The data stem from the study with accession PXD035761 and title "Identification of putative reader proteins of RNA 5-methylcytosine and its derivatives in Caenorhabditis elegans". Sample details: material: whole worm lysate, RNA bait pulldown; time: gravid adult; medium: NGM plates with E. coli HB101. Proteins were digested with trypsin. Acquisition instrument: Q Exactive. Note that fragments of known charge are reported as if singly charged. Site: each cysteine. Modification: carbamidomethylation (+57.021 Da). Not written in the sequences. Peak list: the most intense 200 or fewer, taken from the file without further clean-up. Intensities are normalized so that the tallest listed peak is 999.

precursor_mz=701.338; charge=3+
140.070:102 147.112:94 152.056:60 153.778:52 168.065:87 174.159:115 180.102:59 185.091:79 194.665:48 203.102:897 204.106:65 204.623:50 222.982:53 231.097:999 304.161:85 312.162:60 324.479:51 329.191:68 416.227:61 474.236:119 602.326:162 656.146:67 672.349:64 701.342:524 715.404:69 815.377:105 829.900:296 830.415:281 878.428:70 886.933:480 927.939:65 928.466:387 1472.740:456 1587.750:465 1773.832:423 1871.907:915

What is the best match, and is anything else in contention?
TEVNAN[Deamidated]EERLDDLSVSPGR [very likely]

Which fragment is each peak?
185.09 -> internal-SP | 203.10 -> a2 | 204.11 -> a2 13C | 231.10 -> b2 | 312.16 -> y3-NH3 | 329.19 -> y3 | 416.23 -> y4 | 602.33 -> y6 | 672.35 -> y12^2+ | 701.34 -> parent^3+ | 715.40 -> y7 | 829.90 -> y15^2+ | 878.43 -> y16-NH3^2+ | 886.93 -> y16^2+ | 927.94 -> y17-NH3^2+ | 1472.74 -> y13 | 1587.75 -> y14 | 1773.83 -> b16 | 1871.91 -> y17